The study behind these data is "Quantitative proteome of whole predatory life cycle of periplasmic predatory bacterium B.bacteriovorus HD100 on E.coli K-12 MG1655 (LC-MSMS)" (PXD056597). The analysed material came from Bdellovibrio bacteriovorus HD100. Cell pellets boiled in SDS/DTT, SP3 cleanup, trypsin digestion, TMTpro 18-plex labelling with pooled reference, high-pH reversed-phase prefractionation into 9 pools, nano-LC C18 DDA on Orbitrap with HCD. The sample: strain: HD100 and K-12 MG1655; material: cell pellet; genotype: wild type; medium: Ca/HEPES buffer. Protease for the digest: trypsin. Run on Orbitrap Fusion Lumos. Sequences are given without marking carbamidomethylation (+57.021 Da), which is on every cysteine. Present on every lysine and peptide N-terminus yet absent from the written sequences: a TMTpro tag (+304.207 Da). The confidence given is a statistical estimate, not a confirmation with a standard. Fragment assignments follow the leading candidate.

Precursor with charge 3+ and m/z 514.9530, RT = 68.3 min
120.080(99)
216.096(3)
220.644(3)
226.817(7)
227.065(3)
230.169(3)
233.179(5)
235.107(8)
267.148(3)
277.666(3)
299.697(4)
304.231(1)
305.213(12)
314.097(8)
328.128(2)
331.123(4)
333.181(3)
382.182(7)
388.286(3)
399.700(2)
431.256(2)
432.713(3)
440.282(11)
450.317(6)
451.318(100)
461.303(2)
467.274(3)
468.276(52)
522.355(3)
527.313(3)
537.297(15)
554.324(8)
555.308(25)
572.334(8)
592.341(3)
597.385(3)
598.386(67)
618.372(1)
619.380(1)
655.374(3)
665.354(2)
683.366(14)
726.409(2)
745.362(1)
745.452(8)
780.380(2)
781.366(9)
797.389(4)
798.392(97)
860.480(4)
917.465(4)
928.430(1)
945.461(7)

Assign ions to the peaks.
451.318 [y1 +K]; 598.386 [y2 +F]; 299.697 [y2^2]; 745.452 [y3 +F]; 860.480 [y4 +D]; 468.276 [b1 +Y]; 555.308 [b2 +S]; 683.366 [b3 +Q]; 798.392 [b4 +D]; 945.461 [b5 +F]; 537.297 [b2-H2O]; 665.354 [b3-H2O]; 780.380 [b4-H2O]; 781.366 [b4-NH3]; 928.430 [b5-NH3]; 440.282 [a1]; 527.313 [a2]; 655.374 [a3]; 917.465 [a5]; 216.096 [SQ internal]; 331.123 [SQD internal]; 120.080 [Imm-F]; 305.213 [whole tag]

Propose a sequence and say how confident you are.
YSQDFFK 99%